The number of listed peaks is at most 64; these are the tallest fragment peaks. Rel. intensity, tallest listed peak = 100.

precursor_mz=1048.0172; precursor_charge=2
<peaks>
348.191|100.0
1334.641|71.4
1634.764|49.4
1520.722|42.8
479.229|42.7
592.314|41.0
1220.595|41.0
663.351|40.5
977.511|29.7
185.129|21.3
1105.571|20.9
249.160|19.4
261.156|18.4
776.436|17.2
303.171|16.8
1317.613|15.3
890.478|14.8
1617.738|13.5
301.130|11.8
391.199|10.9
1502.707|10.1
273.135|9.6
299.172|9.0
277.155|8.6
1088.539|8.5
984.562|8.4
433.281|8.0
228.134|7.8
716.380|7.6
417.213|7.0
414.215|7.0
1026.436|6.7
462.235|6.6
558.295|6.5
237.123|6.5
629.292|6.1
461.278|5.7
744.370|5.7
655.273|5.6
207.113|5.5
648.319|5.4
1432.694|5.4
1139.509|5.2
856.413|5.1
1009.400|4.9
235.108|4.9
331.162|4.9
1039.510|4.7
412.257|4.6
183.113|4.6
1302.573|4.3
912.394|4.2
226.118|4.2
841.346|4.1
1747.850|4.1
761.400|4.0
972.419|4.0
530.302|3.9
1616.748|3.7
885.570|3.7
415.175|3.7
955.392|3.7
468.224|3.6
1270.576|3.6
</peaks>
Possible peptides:
  LAYINWNDQSNLALMSNK, confident
Mods: none
Chemical formula: C92H143N25O29S
Calculated monoisotopic mass: 2094.0204 Da
Mass error: -0.3 ppm
Cleavages seen: 15 of 17
Protein: Nucleoporin NUP82 (NUP82, P40368)
Protein positions: 426-443
Observed mass: 2094.020 Da
Ions assigned: b2+ 185.129; AY-CO internal 207.113; IN internal 228.134; AY internal 235.108; YI-CO internal 249.160; y2+ 261.156; NW-CO internal 273.135; YI internal 277.155; NLA internal 299.172; NW internal 301.130; y3-NH3+ 331.162; b3+ 348.191; YIN internal 391.199; NLAL internal 412.257; INW internal 414.215; NWN internal 415.175; a4+ 433.281; b4+ 461.278; AYIN internal 462.235; y4+ 479.229; b5-NH3+ 558.295; y5+ 592.314; y6+ 663.351; b6-NH3+ 744.370; b6+ 761.400; y7+ 776.436; y8+ 890.478; y9+ 977.511; p-NH3++ 1039.510; y10-NH3+ 1088.539; y10+ 1105.571; y11+ 1220.595; b11-NH3+ 1302.573; y12-NH3+ 1317.613; y12+ 1334.641; b12+ 1432.694; y13-H2O+ 1502.707; y13+ 1520.722; y14-H2O+ 1616.748; y14-NH3+ 1617.738; y14+ 1634.764; b15+ 1747.850

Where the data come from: Biological source: Saccharomyces cerevisiae. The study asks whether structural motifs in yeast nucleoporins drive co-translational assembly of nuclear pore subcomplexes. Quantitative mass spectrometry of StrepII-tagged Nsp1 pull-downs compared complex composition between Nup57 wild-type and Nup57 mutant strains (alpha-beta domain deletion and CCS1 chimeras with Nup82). Enzymatic digestion was performed using trypsin. Instrument: Orbitrap Fusion Lumos. Processing: isotope clusters collapsed and converted to charge 1; other peaks left as measured.